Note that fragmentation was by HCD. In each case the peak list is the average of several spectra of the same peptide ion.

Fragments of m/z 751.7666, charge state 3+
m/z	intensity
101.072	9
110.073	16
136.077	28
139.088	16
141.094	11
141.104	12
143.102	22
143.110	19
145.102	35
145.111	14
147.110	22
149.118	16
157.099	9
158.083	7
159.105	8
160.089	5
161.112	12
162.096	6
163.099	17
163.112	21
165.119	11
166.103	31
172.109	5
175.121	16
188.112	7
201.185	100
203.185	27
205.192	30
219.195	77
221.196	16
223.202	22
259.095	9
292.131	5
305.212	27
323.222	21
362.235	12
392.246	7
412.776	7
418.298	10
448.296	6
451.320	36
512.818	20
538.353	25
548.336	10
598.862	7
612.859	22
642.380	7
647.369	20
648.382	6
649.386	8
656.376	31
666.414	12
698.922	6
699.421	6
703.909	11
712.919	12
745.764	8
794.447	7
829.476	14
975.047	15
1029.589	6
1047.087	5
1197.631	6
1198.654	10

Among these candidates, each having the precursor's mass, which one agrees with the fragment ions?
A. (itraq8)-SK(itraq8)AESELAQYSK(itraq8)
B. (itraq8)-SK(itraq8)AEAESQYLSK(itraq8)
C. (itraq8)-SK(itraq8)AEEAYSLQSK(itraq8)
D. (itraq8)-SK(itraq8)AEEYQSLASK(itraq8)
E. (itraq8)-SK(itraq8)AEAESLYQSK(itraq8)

E, (itraq8)-SK(itraq8)AEAESLYQSK(itraq8). Matching b and y ions: 8 for A, 10 for B, 10 for C, 6 for D and 14 for E.

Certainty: very high, 99%
Interpreted peaks:
y1 +K(itraq8) 451.320
y2 +S 538.353
y3 +Q 666.414
y4 +Y 829.476
y6 +SL 1029.589
b1 +(itraq8)-S 392.246
b2²⁺ +K(itraq8) 412.776
b3²⁺ +A 448.296
b4²⁺ +E 512.818
b5²⁺ +A 548.336
b6²⁺ +E 612.859
b7²⁺ +S 656.376
b8²⁺ +L 712.919
b9²⁺ +Y 794.447
y3-NH3 649.386
b7-H2O²⁺ 647.369
b8-H2O²⁺ 703.909
precursor-H2O³⁺ 745.764
immonium Q 101.072
immonium Y 136.077
tag ion 305.212